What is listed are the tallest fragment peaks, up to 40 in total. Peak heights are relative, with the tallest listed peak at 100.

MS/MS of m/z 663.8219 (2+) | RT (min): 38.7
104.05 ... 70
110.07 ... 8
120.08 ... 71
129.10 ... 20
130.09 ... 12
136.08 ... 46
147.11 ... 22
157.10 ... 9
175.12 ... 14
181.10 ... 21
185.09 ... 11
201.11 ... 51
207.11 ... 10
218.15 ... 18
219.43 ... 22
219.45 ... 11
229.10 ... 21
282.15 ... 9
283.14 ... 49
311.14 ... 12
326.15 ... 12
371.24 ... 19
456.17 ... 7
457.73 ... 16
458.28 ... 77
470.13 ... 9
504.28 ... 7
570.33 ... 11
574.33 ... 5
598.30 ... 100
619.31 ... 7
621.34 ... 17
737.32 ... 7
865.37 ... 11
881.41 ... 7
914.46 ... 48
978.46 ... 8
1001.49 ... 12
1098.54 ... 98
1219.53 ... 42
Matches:
1) MPPSPNEDQIAK [near certain]
Mods: none | Theoretical neutral mass: 1325.6286 Da | Share of listed intensity explained: 53% | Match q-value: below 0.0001 | From protein: GEO08987p1 (Dmel\CG5323, Q7JVK8) | Location: 94-105 | Observed mass: 1325.629 Da
Fragment ions: 147.11 = y1 +K, 218.15 = y2 +A, 574.33 = y5 +DQI, 914.46 = y8 +PNE, 457.73 = y8²⁺, 1001.49 = y9 +S, 1098.54 = y10 +P, 598.30 = y11²⁺ +P, 229.10 = b2 +MP, 326.15 = b3 +P, 129.10 = y1-H2O, 130.09 = y1-NH3, 201.11 = a2, 157.10 = internal-PS-CO, 185.09 = internal-PS, 282.15 = internal-PPS, 456.17 = internal-PNED, 104.05 = Imm-M

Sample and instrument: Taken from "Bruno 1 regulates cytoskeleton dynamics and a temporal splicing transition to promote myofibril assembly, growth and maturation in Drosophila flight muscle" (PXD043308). Sample from Drosophila melanogaster. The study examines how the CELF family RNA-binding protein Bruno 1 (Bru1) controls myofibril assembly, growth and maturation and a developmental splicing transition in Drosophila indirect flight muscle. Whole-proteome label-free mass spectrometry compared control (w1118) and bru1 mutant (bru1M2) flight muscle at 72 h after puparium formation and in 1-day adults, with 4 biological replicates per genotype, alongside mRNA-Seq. Sample conditions: material: flight muscle. The sample was digested using trypsin. Acquisition: HCD on Q Exactive HF.